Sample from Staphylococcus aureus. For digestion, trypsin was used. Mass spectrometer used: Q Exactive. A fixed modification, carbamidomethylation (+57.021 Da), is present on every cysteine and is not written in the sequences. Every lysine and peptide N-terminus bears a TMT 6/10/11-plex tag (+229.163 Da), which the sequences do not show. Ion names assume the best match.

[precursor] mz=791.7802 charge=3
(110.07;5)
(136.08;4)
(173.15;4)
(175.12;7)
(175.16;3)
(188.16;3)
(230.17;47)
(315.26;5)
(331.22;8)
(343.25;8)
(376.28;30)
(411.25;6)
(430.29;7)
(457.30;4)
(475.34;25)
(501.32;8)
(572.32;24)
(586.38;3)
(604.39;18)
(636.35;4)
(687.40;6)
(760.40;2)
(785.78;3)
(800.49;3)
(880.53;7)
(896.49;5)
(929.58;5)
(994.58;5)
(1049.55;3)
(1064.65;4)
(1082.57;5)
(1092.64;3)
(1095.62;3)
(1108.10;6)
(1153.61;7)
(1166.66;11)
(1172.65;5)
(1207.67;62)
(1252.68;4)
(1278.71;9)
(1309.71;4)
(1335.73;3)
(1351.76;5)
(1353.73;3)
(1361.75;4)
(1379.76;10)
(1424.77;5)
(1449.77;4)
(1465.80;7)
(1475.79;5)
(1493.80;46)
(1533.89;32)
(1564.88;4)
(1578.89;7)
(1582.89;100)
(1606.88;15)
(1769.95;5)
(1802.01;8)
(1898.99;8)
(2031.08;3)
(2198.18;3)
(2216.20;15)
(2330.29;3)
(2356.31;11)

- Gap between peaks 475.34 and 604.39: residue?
  Delta = 129.05; match: glutamate (E) (residue mass 129.04).

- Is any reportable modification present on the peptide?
  No modifications to list.

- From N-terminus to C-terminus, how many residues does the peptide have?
  14 residues long.

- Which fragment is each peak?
  136.08 immonium Y | 230.17 tag ion | 315.26 a(1) | 343.25 b(1) | 376.28 y(1) | 457.30 b(2) | 475.34 y(2) | 572.32 b(3) | 586.38 y(3)-H2O | 604.39 y(3) | 636.35 int(DKY) | 785.78 p-H2O^3+ | 880.53 y(5) | 929.58 b(4) | 994.58 y(6) | 1064.65 a(5) | 1092.64 b(5) | 1095.62 y(7) | 1166.66 y(8) | 1207.67 b(6) | 1278.71 b(7) | 1351.76 a(8) | 1361.75 b(8)-H2O | 1379.76 b(8) | 1465.80 a(9) | 1475.79 b(9)-H2O | 1493.80 b(9) | 1578.89 a(10) | 1606.88 b(10) | 1769.95 b(11) | 1802.01 y(11) | 1898.99 b(12) | 2031.08 y(13)

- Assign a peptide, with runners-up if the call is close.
  LNDKYDATNIYEVK - 99%

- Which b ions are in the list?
  b1, b2, b3, b4, b5, b6, b7, b8, b9, b10, b11 and b12.

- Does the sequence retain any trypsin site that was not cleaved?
  1 missed, following K4.

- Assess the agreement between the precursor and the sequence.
  The calculated m/z comes out at 791.7805, for an error of -0.4 ppm.

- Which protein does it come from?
  Amino acid ABC transporter ATP-binding/permease protein (D7S40_10200, A0A641A7M1), residues 320 to 333 (other genes whose proteins hold it: 8).